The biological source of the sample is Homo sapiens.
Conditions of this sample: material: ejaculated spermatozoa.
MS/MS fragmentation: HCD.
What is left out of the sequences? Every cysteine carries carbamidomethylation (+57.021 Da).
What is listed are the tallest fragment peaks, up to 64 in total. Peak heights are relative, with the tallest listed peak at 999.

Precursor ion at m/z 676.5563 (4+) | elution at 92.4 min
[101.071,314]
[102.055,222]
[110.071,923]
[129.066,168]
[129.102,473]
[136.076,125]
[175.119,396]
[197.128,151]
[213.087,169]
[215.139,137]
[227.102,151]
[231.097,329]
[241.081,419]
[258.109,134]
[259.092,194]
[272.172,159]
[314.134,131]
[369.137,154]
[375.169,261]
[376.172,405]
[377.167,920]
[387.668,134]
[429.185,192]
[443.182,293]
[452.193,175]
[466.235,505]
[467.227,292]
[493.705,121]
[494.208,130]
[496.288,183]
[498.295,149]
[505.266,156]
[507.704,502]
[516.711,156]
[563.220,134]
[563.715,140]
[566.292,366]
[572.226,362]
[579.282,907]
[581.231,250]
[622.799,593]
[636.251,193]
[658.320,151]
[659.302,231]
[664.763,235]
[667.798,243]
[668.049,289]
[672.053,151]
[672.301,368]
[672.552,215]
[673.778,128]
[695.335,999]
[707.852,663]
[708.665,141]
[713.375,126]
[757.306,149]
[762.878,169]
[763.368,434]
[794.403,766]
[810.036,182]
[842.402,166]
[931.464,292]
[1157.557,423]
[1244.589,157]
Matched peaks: y1 +R at 175.119, y3 +YE at 467.227, y4 +V at 566.292, y5 +E at 695.335, y6 +V at 794.403, y7 +H at 931.464, y7(2+) at 466.235, y9 +PE at 1157.557, y9(2+) at 579.282, y10 +S at 1244.589, y10(2+) at 622.799, y12(2+) +GL at 707.852, y18(3+) at 708.665, b2 +QE at 258.109, b7(2+) at 387.668, b8(2+) +Q[+0.9840] at 452.193, b9(2+) +E at 516.711, b10(2+) +E at 581.231, b12(2+) +QG at 673.778, y13-H2O(2+) at 762.878, y13-NH3(2+) at 763.368, b2-NH3 at 241.081, b3-NH3 at 369.137, b5-NH3 at 563.220, b7-NH3 at 757.306, b9-H2O(2+) at 507.704, b10-H2O(2+) at 572.226, b11-H2O(2+) at 636.251, b12-H2O(2+) at 664.763, a1 at 101.071, p-H2O(4+) at 672.053, p-NH3(4+) at 672.301, internal PE at 227.102, internal Q[+0.9840]E-CO at 231.097, internal Q[+0.9840]E at 259.092, internal SPE at 314.134, imm. E at 102.055, imm. H at 110.071, imm. Y at 136.076, p-NH3(4+)+i at 672.552
Best hit: QEQGHHGQ[+0.9840]EEQGLSPEHVEVYER
Assignment confidence: 70%
Not ruled out: Q[+0.9840]EQGHHGQEEQGLSPEHVEVYER (20%); QEQ[+0.9840]GHHGQEEQGLSPEHVEVYER (5%)
Taxon: Homo sapiens